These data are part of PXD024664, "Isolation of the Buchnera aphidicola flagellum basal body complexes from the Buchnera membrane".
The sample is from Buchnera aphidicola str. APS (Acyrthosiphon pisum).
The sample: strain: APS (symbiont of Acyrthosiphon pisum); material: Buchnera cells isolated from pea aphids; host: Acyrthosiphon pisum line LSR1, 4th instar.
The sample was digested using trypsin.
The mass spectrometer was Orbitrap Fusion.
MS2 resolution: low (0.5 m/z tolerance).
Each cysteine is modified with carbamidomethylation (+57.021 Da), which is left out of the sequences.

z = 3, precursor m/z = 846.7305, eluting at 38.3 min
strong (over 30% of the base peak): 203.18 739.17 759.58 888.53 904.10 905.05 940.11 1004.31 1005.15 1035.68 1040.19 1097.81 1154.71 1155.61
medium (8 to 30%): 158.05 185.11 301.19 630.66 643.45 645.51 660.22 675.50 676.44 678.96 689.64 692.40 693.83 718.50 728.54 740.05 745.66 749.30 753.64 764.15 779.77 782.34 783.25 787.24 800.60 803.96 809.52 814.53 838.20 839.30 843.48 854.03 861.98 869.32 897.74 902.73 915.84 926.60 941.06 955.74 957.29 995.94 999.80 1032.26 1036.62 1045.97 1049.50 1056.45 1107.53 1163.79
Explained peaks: 203.18 = a2, 630.66 = y5, 660.22 = b6, 739.17 = y12^2, 759.58 = y6, 803.96 = y13^2, 888.53 = y7, 940.11 = y16^2, 1004.31 = y17^2, 1035.68 = y8, 1036.62 = y8 isotope, 1040.19 = y18^2, 1097.81 = y19^2, 1154.71 = y20^2, 1163.79 = y9
Peptide call: MVNDAEANSEADQKFEELIQTR
Probability correct: 0.99
Molecular formula: C105H168N30O41S
Theoretical neutral mass: 2537.1704 Da
Error: -0.3 ppm
Share of listed intensity explained: 35%
Protein: Chaperone protein DnaK (dnaK, O32464)
Location: 515-536
Observed mass: 2537.170 Da